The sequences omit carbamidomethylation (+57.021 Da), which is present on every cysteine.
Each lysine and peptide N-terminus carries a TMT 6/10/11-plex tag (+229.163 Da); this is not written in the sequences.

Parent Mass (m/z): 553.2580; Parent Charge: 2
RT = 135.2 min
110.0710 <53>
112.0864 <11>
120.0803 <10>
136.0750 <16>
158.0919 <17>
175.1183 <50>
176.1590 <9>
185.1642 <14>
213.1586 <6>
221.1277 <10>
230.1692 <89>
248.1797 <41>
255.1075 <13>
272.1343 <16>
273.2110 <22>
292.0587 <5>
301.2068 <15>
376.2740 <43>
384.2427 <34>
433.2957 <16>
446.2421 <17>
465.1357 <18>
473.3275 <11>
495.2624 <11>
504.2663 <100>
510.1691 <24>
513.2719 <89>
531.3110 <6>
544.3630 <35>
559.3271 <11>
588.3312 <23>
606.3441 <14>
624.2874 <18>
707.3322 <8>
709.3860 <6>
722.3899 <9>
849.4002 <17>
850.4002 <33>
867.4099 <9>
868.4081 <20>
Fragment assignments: y1 at 175.1183; y5 at 624.2874; b1 at 301.2068; y1-NH3 at 158.0919; y2-NH3 at 272.1343; y6-H3PO4 at 707.3322; b2-H3PO4 at 384.2427; b3-H3PO4 at 531.3110; b4-H3PO4 at 588.3312; a1 at 273.2110; parent-H3PO4²⁺ at 504.2663; Imm-R-NH3 at 112.0864; Imm-F at 120.0803; tag ion at 230.1692
Rank 1: AT[Phospho]FGMNR
Posterior probability: 0.99
Close rivals: nothing close
Monoisotopic mass: 1104.4990 Da | Cleavages seen: 3 of 6 | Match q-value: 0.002 | Residues whose order the peaks leave open: F3-N6

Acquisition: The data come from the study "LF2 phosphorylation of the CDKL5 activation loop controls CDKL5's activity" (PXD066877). Sample from Chlamydomonas reinhardtii. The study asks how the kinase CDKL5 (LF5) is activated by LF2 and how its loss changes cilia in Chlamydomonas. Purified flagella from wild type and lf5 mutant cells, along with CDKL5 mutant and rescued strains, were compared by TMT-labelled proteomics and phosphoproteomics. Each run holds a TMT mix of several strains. Flagella proteins separated by SDS-PAGE, in-gel trypsin digestion, TMT 6-plex labelling, high-pH reversed-phase fractionation (8 fractions) or Fe-NTA phosphopeptide enrichment; nanoLC C18 on Q Exactive Plus or Orbitrap Fusion. Digestion: trypsin. Fragmented using HCD.